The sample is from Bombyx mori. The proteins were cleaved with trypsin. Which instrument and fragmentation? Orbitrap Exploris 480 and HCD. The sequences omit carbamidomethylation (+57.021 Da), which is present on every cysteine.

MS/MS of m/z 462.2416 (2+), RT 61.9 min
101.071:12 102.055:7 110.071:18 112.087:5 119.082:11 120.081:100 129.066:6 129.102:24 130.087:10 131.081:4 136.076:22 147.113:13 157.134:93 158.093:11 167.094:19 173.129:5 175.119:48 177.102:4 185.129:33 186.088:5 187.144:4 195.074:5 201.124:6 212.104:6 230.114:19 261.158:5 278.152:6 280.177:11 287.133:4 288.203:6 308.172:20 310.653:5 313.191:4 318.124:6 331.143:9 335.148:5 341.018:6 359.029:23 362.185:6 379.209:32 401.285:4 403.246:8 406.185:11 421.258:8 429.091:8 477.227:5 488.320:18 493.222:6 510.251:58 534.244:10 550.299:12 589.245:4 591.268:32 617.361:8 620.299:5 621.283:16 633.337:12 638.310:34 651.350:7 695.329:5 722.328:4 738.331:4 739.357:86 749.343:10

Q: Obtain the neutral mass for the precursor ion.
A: 922.469 Da, i.e. (m/z − 1.00728) × 2.

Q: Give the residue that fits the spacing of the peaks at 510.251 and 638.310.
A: A residue mass of 128.059, that of glutamine (Q), matches the observed gap of 128.059.

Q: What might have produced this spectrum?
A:
* ALTQMGFR 99%

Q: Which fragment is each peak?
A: 175.12 -> y1, 379.21 -> y3, 510.25 -> y4, 638.31 -> y5, 739.36 -> y6, 185.13 -> b2, 158.09 -> y1-NH3, 362.19 -> y3-NH3, 493.22 -> y4-NH3, 621.28 -> y5-NH3, 722.33 -> y6-NH3, 157.13 -> a2, 212.10 -> int(TQ-H2O), 230.11 -> int(TQ), 101.07 -> immonium Q, 112.09 -> immonium R-NH3, 120.08 -> immonium F

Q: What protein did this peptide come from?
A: EF-hand domain-containing protein (A0A8R2LYK2), residues 131 to 138; number of other genes with the same peptide: 1.

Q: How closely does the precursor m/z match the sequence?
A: Calculated m/z: 462.2420; error: -0.9 ppm.